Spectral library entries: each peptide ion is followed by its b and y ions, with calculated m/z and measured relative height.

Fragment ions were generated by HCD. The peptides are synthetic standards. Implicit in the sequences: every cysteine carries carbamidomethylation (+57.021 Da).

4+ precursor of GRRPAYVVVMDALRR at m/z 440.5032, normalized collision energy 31
{175.119, 160} <y1>
{185.619, 60} <b3^2+>
{222.656, 20} <y3^2+>
{258.174, 999} <y4^2+>
{315.688, 20} <y5^2+>
{331.220, 10} <y2>
{351.196, 30} <b6^2+>
{370.231, 20} <b3>
{381.208, 60} <y6^2+>
{400.730, 100} <b7^2+>
{430.742, 180} <y7^2+>
{444.304, 20} <y3>
{450.264, 290} <b8^2+>
{463.927, 10} <y12^3+>
{480.276, 290} <y8^2+>
{499.798, 220} <b9^2+>
{515.341, 20} <y4>
{515.961, 20} <y13^3+>
{528.965, 80} <b14^3+>
{529.811, 150} <y9^2+>
{565.319, 50} <b10^2+>
{611.342, 50} <y10^2+>
{622.832, 579} <b11^2+>
{630.368, 20} <y5>
{646.861, 20} <y11^2+>
{658.351, 20} <b12^2+>
{695.387, 40} <y12^2+>

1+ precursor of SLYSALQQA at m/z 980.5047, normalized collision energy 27
{201.123, 127} <b2>
{218.114, 491} <y2>
{346.172, 809} <y3>
{364.187, 317} <b3>
{451.219, 222} <b4>
{459.256, 333} <y4>
{522.256, 967} <b5>
{530.293, 159} <y5>
{617.325, 951} <y6>
{635.340, 999} <b6>
{763.398, 555} <b7>
{780.389, 206} <y7>
{891.457, 444} <b8>

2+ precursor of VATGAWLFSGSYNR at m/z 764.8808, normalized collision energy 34
{171.113, 190} <b2>
{175.119, 260} <y1>
{329.182, 70} <b4>
{400.219, 70} <b5>
{452.225, 50} <y3>
{539.257, 40} <y4>
{586.298, 60} <b6>
{596.279, 190} <y5>
{683.311, 480} <y6>
{830.379, 999} <y7>
{943.463, 629} <y8>
{1129.542, 649} <y9>
{1200.580, 130} <y10>
{1257.601, 190} <y11>
{1358.649, 110} <y12>

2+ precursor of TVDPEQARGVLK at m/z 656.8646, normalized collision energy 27
{147.113, 70} <y1>
{201.123, 130} <b2>
{260.197, 50} <y2>
{316.150, 110} <b3>
{416.287, 10} <y4>
{499.293, 999} <y9^2+>
{556.807, 310} <y10^2+>
{572.388, 10} <y5>
{583.812, 10} <b11^2+>
{606.341, 20} <y11^2+>
{643.425, 20} <y6>
{771.484, 30} <y7>
{900.526, 10} <y8>
{997.579, 180} <y9>
{1053.532, 40} <b10>
{1112.606, 140} <y10>
{1166.616, 50} <b11>

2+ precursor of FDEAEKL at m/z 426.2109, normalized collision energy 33
{132.102, 250} <y1>
{260.197, 999} <y2>
{263.103, 639} <b2>
{389.239, 210} <y3>
{392.145, 110} <b3>
{460.277, 370} <y4>
{463.182, 50} <b4>
{589.319, 400} <y5>
{704.346, 759} <y6>

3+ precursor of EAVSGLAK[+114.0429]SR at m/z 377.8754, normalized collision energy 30
{175.119, 80} <y1>
{201.087, 70} <b2>
{252.648, 20} <y3^2+>
{262.151, 350} <y2>
{288.167, 120} <y4^2+>
{300.155, 10} <b3>
{344.709, 150} <y5^2+>
{373.219, 50} <y6^2+>
{416.735, 60} <y7^2+>
{444.209, 10} <b5>
{504.289, 480} <y3>
{575.326, 999} <y4>
{688.410, 110} <y5>
{745.432, 130} <y6>
{832.464, 130} <y7>

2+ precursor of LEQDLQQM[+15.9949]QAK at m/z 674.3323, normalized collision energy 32
{147.113, 320} <y1>
{218.150, 350} <y2>
{243.134, 989} <b2>
{346.208, 250} <y3>
{371.193, 270} <b3>
{375.184, 90} <y6^2+>
{431.726, 90} <y7^2+>
{486.219, 470} <b4>
{493.244, 639} <y4>
{553.269, 230} <y9^2+>
{599.304, 130} <b5>
{617.790, 40} <y10^2+>
{621.302, 889} <y5>
{727.362, 60} <b6>
{749.361, 999} <y6>
{855.421, 50} <b7>
{862.445, 639} <y7>
{977.472, 989} <y8>
{1002.456, 20} <b8>
{1105.531, 589} <y9>
{1130.515, 20} <b9>
{1234.573, 110} <y10>

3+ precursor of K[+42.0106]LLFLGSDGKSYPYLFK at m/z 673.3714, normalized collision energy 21
{284.197, 180} <b2>
{397.281, 120} <b3>
{544.349, 30} <b4>
{551.800, 60} <y9^2+>
{657.433, 20} <b5>
{667.381, 90} <y5>
{681.340, 130} <y12^2+>
{737.882, 140} <y13^2+>
{811.417, 360} <y14^2+>
{867.959, 999} <y15^2+>
{916.514, 20} <b8>
{917.477, 40} <y7>
{924.501, 110} <y16^2+>

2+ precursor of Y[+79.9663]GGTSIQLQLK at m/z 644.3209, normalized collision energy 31
{147.113, 330} <y1>
{260.197, 430} <y2>
{301.058, 519} <b2>
{358.080, 230} <b3>
{388.255, 380} <y3>
{459.128, 270} <b4>
{501.340, 599} <y4>
{546.160, 30} <b5>
{629.398, 849} <y5>
{659.244, 30} <b6>
{742.482, 509} <y6>
{787.302, 40} <b7>
{829.514, 999} <y7>
{900.386, 30} <b8>
{930.562, 270} <y8>
{987.583, 270} <y9>
{1028.445, 10} <b9>
{1044.605, 200} <y10>
{1141.529, 10} <b10>

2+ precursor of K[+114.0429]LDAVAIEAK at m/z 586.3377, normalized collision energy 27
{147.113, 90} <y1>
{218.150, 300} <y2>
{347.193, 200} <y3>
{356.229, 290} <b2>
{413.245, 20} <b7^2+>
{460.277, 100} <y4>
{471.256, 140} <b3>
{477.766, 20} <b8^2+>
{531.314, 280} <y5>
{542.293, 70} <b4>
{630.382, 150} <y6>
{641.362, 150} <b5>
{701.419, 210} <y7>
{712.399, 120} <b6>
{816.446, 999} <y8>
{825.483, 120} <b7>
{929.530, 190} <y9>
{954.525, 120} <b8>
{1025.563, 50} <b9>